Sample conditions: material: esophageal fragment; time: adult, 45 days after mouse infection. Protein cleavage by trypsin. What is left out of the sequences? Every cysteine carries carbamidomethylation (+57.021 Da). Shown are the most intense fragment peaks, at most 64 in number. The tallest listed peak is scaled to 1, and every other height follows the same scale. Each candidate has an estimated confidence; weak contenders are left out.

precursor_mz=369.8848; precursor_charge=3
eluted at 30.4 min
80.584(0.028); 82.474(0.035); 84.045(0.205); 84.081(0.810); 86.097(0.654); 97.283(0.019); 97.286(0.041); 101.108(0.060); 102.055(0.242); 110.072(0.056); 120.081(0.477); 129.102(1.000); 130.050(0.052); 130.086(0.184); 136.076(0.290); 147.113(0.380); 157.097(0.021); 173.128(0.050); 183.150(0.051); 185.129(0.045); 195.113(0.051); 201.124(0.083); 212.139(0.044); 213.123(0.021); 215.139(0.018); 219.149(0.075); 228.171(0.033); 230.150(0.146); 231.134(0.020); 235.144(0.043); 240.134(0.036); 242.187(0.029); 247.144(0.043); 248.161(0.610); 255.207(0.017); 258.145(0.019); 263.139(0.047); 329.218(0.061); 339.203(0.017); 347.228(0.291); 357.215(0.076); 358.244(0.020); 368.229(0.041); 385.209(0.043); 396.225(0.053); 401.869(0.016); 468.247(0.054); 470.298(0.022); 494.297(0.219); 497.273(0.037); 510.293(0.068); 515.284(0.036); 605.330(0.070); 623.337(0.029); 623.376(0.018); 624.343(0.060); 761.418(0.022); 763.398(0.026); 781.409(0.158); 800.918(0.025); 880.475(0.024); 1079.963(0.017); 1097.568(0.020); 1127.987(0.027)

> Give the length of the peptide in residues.
A total of 10 residues.

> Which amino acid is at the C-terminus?
Lysine [K].

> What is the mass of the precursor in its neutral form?
First m/z − 1.00728, then × 3: 1106.633 Da.

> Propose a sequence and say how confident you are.
  VKVGTEFVTK (confidence 0.99)

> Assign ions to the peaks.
[(84.045, "immonium E-H2O"), (84.081, "immonium K-NH3"), (101.108, "immonium K"), (102.055, "immonium E"), (120.081, "immonium F"), (129.102, "y1-H2O"), (130.086, "y1-NH3"), (147.113, "y1"), (228.171, "b2"), (230.150, "y2-H2O"), (231.134, "y2-NH3"), (240.134, "VGT-H2O internal"), (248.161, "y2"), (258.145, "VGT internal"), (329.218, "y3-H2O"), (347.228, "y3"), (494.297, "y4"), (605.330, "y5-H2O"), (623.337, "y5"), (761.418, "b7"), (763.398, "y7-H2O"), (781.409, "y7"), (880.475, "y8")]

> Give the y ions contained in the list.
y1, y2, y3, y4, y5, y7 and y8.

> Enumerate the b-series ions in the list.
b2 and b7.

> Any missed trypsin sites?
1, C-terminal to K2.

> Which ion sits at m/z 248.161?
m/z 248.161 is labelled y2, which refers to the last 2 residues (TK), charge 1+.